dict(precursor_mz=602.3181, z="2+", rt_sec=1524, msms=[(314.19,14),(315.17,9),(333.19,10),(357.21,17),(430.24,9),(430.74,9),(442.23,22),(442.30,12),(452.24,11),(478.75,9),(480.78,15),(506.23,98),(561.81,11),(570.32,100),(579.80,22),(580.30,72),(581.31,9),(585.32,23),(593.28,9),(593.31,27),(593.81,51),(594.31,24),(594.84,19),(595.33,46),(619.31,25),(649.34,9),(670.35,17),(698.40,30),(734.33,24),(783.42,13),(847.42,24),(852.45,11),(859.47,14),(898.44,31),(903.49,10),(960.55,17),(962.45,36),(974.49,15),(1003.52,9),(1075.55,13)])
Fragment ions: 570.32 precursor-CH4SO²⁺ | 506.23 y4 | 962.45 y8 | 898.44 y8-CH4SO | 698.40 b6 | 593.31 precursor-H2O²⁺ | 619.31 y5 | 734.33 y6 | 847.42 y7 | 585.32 b5 | 442.23 y4-CH4SO | 357.21 b3 | 783.42 y7-CH4SO
Rank 1: KLDLDIPM(+15.99)DK (confident)
Calculated mass: 1202.6217 Da
Mass error: -0.0 ppm
Explained intensity: 50%
Bond coverage: 5 of 9
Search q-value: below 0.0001
Protein: DNA-directed RNA polymerase subunit beta (rpoB, A0A444W1D3)

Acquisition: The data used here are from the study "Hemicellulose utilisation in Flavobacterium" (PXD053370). The specimen is from Flavobacterium sp. F52. Conditions of this sample: strain: DSM2064 (UW101); material: whole cells; medium: minimal A medium with glucose. Proteins were subjected to digestion with trypsin. Tandem mass spectra were obtained on Orbitrap Fusion.